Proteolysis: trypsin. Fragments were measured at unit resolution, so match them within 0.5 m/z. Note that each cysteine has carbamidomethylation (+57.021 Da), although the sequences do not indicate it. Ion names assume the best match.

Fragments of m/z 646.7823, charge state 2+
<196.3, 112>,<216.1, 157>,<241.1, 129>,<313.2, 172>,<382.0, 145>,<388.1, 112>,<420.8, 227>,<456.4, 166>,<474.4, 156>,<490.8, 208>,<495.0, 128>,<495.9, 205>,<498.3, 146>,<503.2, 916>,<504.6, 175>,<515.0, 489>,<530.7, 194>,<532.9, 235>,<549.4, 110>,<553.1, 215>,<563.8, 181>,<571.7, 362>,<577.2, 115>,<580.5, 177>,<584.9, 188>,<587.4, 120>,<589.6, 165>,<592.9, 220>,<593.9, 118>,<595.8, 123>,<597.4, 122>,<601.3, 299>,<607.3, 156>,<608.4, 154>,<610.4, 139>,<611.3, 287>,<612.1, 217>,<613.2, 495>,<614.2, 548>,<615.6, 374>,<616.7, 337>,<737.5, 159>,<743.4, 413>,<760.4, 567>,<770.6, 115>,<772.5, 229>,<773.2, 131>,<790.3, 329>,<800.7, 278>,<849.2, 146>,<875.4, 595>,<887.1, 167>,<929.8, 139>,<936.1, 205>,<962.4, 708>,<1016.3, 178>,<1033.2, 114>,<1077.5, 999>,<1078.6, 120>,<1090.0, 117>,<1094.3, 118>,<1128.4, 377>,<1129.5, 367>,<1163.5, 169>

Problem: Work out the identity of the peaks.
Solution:
216.1: b2
388.1: y3
503.2: y4
760.4: y6
773.2: b7-NH3
790.3: b7
875.4: y7
887.1: b8-H2O
962.4: y8
1016.3: b9-NH3
1033.2: b9
1077.5: y9
1078.6: y9 M+1
1128.4: b10-H2O

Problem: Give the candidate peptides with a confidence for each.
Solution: NTDSDQEDQIK, very strong

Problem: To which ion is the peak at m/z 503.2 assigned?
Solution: The annotation at m/z 503.2 is y4, which stands for the last 4 residues (DQIK), charge 1+.

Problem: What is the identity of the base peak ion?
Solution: m/z 1077.5 corresponds to y9, i.e. the last 9 residues (DSDQEDQIK), charge 1+.